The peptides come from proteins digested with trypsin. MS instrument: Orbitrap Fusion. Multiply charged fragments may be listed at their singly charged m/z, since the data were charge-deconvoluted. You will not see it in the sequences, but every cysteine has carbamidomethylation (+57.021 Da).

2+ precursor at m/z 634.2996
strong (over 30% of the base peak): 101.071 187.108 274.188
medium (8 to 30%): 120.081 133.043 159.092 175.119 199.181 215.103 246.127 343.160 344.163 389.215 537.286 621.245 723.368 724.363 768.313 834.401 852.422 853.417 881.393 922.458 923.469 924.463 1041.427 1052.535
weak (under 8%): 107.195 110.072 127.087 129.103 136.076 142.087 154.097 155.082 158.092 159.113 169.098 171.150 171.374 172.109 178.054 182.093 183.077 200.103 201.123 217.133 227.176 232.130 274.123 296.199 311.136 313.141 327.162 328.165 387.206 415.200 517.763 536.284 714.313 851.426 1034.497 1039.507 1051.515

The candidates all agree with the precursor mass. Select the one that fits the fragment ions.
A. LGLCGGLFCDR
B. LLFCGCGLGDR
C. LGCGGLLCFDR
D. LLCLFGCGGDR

Candidate D.

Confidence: 0.99
Peak labels: 175.119 [y1 +R] | 621.245 [y6] | 768.313 [y7 +F] | 881.393 [y8 +L] | 1041.427 [y9 +C] | 227.176 [b2 +LL] | 387.206 [b3 +C] | 158.092 [y1-NH3] | 199.181 [a2] | 120.081 [imm F] | 133.043 [imm C(cam)]